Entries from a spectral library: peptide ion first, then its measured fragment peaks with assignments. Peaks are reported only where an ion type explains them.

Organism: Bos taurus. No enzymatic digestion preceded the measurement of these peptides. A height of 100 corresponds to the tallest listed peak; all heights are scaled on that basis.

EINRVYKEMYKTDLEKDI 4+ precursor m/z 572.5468
- (136.075,2) "imm(Y)"
- (215.139,2) "a2"
- (504.266,1) "y4"
- (617.352,1) "y5"
- (714.363,2) "y6-H2O"
- (732.377,1) "y6"
- (756.882,1) "y12++"
- (757.395,2) "b6-H2O"
- (775.410,2) "b6"
- (833.424,2) "y7"
- (1014.542,1) "b8-H2O"
- (1255.623,1) "y10"
- (1384.660,4) "y11"
- (1454.742,3) "b11"
- (1670.812,2) "b13"
- (1675.818,1) "y13"
- (1894.931,2) "b15-H2O"
- (1912.942,5) "b15"
- (2027.013,2) "y16-H2O"
- (2041.036,4) "b16"
- (2138.054,10) "b17-H2O"
- (2156.065,26) "b17"
- (2287.155,100) "precursor"
Est. probability: 0.99

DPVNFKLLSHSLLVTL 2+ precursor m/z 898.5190
- (110.071,35) "imm(H)"
- (120.080,34) "imm(F)"
- (185.091,10) "a2"
- (312.154,11) "b3"
- (426.197,10) "b4"
- (610.821,8) "b11-H2O++"
- (683.343,9) "b6-H2O"
- (773.931,11) "b14-NH3++"
- (823.969,10) "b15-H2O++"
- (927.519,11) "b8"
- (1238.649,41) "b11"
- (1333.719,55) "b12-H2O"
- (1351.732,91) "b12"
- (1436.817,25) "a13"
- (1464.812,100) "b13"
- (1563.883,64) "b14"
- (1796.030,69) "precursor"
Est. probability: 0.99

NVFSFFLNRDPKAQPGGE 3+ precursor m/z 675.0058
- (120.080,7) "imm(F)"
- (127.086,2) "int. PG-CO"
- (148.060,3) "y1"
- (155.081,2) "int. PG"
- (186.123,37) "a2"
- (205.081,2) "y2"
- (207.112,1) "int. FS-CO"
- (212.102,1) "int. PGG"
- (214.118,11) "b2"
- (235.106,1) "int. FS"
- (262.102,1) "y3"
- (359.154,24) "y4"
- (361.185,2) "b3"
- (425.249,2) "int. PKAQ"
- (469.202,1) "y5-H2O"
- (487.213,1) "y5"
- (783.397,15) "y8"
- (1168.569,1) "y11"
- (1240.604,2) "b10"
- (1281.649,5) "y12"
- (1428.715,7) "y13"
- (1575.787,10) "y14"
- (1645.795,2) "y15-NH3"
- (1662.816,35) "y15"
- (1791.876,7) "y16-H2O"
- (1809.885,100) "y16"
Est. probability: 0.99

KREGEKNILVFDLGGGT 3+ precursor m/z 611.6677
- (102.055,3) "y1-H2O"
- (120.065,20) "y1"
- (120.080,4) "imm(F)"
- (159.076,19) "y2-H2O"
- (177.087,11) "y2"
- (185.164,2) "int. LV-CO"
- (213.159,2) "int. LV"
- (216.097,19) "y3-H2O"
- (273.118,14) "y4-H2O"
- (291.129,3) "y4"
- (386.202,3) "y5-H2O"
- (475.253,3) "int. LVFD"
- (526.296,2) "b9-NH3++"
- (605.996,19) "precursor-NH3+++"
- (648.296,10) "y7-H2O"
- (728.403,6) "b6"
- (747.362,11) "y8-H2O"
- (824.435,4) "b7-H2O"
- (842.440,9) "b7"
- (848.955,3) "b16-NH3++"
- (860.451,8) "y9-H2O"
- (927.532,7) "a8"
- (955.528,30) "b8"
- (1040.618,9) "a9"
- (1068.614,52) "b9"
- (1139.689,6) "a10"
- (1167.683,53) "b10"
- (1314.749,18) "b11"
- (1429.775,70) "b12"
- (1514.862,8) "a13"
- (1542.858,57) "b13"
- (1571.888,6) "a14"
- (1581.865,4) "b14-H2O"
- (1599.880,70) "b14"
- (1639.881,7) "b15-NH3"
- (1656.902,91) "b15"
- (1713.923,100) "b16"
Est. probability: 0.99

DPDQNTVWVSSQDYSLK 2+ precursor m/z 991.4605
- (129.101,2) "y1-H2O"
- (147.112,2) "y1"
- (185.092,4) "a2"
- (213.087,5) "b2"
- (244.091,2) "int. DQ"
- (260.195,2) "y2"
- (310.102,2) "b3-H2O"
- (328.111,5) "b3"
- (341.145,5) "int. PDQ"
- (347.227,5) "y3"
- (438.160,2) "b4-H2O"
- (455.186,3) "int. PDQN"
- (456.170,9) "b4"
- (510.289,5) "y4"
- (553.185,2) "b5-NH3"
- (570.213,7) "b5"
- (625.317,4) "y5"
- (653.251,8) "b6-H2O"
- (654.240,3) "b6-NH3"
- (655.302,2) "int. PDQNTV"
- (671.261,11) "b6"
- (742.332,2) "a7"
- (752.317,9) "b7-H2O"
- (753.304,7) "b7-NH3"
- (753.376,3) "y6"
- (770.329,14) "b7"
- (840.404,10) "y7"
- (927.438,52) "y8"
- (939.382,5) "b8-NH3"
- (956.409,9) "b8"
- (1026.507,39) "y9"
- (1038.455,2) "b9-NH3"
- (1055.472,8) "b9"
- (1194.571,3) "y10-H2O"
- (1212.584,100) "y10"
- (1311.650,31) "y11"
- (1412.701,13) "y12"
- (1454.619,2) "b13-H2O"
- (1509.728,3) "y13-NH3"
- (1526.736,20) "y13"
- (1769.814,3) "y15"
Est. probability: 0.99